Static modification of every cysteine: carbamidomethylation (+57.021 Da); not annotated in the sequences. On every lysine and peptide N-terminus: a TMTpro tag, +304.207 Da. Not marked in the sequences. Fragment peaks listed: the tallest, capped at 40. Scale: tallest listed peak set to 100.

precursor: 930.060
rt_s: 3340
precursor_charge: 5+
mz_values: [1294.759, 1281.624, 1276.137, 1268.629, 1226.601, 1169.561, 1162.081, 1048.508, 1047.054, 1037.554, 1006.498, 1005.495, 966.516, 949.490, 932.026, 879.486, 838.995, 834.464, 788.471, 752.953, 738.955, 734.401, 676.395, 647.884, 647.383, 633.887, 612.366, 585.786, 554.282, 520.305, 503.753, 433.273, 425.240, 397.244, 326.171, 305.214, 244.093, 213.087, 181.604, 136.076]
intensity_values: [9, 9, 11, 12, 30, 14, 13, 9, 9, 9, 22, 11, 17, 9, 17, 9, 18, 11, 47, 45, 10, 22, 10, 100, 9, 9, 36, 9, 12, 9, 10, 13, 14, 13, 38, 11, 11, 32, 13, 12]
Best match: QSVDGKAPLATGEDDDDEVPDLVENFDEASKNEAN
Assignment confidence: 99%
Close rivals: none
Mods: only the fixed ones | Molecular formula: C178[13C]21H312N44[15N]6O76 | Calculated mass: 4645.2613 Da | Matched intensity: 79% | Protein match: Transcription factor BTF3 (Btf3, Q64152) | Organism: Mus musculus
Fragment assignments: 647.884 = b(7) 2+, 788.471 = b(10) 2+, 752.953 = b(9) 2+, 326.171 = int EVP, 612.366 = b(6) 2+, 213.087 = int PD, 1226.601 = b(18) 2+, 734.401 = b(4), 838.995 = b(11) 2+, 966.516 = y(6), 932.026 = b(13) 2+, 425.240 = int VPDL, 433.273 = b(1), 1162.081 = b(17) 2+, 554.282 = int PDLVE, 305.214 = intact tag, 244.093 = int EN, 1276.137 = b(19) 2+, 676.395 = int KNE, 1294.759 = b(7), 1281.624 = y(9), 949.490 = y(6)-NH3, 1047.054 = b(15) 2+, 1037.554 = y(7), 1048.508 = y(16) 2+, 520.305 = b(2), 879.486 = y(5)

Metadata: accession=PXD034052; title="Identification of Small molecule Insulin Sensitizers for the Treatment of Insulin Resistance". Sample from Mus musculus. The digest was prepared with trypsin. Spectra from Orbitrap Eclipse, fragmentation method HCD.